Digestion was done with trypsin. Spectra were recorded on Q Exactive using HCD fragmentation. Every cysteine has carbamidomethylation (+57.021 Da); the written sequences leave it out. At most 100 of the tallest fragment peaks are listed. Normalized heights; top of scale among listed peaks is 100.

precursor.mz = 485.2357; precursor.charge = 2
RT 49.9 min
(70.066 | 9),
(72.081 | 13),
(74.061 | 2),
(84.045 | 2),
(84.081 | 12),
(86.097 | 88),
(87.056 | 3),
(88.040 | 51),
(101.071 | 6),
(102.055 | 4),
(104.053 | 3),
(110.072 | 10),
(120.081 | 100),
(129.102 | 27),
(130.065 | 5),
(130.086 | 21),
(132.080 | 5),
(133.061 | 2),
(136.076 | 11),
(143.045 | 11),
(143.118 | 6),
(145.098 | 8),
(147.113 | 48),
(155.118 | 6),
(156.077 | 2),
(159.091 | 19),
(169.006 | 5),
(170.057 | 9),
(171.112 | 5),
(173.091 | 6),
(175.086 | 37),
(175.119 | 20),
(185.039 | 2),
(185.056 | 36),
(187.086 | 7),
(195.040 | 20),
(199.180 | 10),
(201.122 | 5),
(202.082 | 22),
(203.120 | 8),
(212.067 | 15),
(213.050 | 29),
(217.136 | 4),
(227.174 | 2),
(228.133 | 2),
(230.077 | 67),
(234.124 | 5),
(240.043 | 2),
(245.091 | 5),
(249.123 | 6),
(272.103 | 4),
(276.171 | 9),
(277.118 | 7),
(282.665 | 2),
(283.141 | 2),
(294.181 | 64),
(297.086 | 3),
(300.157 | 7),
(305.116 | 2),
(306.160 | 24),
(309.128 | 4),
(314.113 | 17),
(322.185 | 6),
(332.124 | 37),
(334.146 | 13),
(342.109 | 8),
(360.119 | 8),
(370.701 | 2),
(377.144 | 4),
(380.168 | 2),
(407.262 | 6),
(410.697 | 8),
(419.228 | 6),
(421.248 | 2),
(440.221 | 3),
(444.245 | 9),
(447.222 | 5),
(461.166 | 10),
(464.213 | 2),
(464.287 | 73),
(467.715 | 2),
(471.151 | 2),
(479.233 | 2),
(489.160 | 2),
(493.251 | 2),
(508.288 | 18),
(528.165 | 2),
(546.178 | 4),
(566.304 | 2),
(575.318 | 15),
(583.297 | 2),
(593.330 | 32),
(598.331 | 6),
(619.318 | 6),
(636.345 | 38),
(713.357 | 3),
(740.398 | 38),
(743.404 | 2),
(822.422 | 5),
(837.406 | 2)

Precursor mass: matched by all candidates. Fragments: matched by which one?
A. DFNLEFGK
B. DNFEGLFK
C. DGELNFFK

Result: B, DNFEGLFK. Number of matched b and y ions: 3 for A, 9 for B and 2 for C.

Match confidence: very high, 99%
Peak annotations: 84.045 imm. E-H2O | 84.081 imm. K-NH3 | 86.097 imm. L/I | 87.056 imm. N | 88.040 a1 | 102.055 imm. E | 120.081 imm. F | 129.102 y1-H2O | 130.086 y1-NH3 | 143.118 int GL-CO | 147.113 y1 | 171.112 int GL | 202.082 a2 | 212.067 b2-H2O | 213.050 b2-NH3 | 230.077 b2 | 249.123 int FE-CO | 276.171 y2-H2O | 277.118 int FE | 294.181 y2 | 300.157 int EGL | 360.119 b3-NH3 | 370.701 y6^2+ | 377.144 b3 | 407.262 y3 | 447.222 int FEGL | 464.287 y4 | 489.160 b4-NH3 | 546.178 b5-NH3 | 575.318 y5-H2O | 593.330 y5 | 740.398 y6 | 837.406 y7-NH3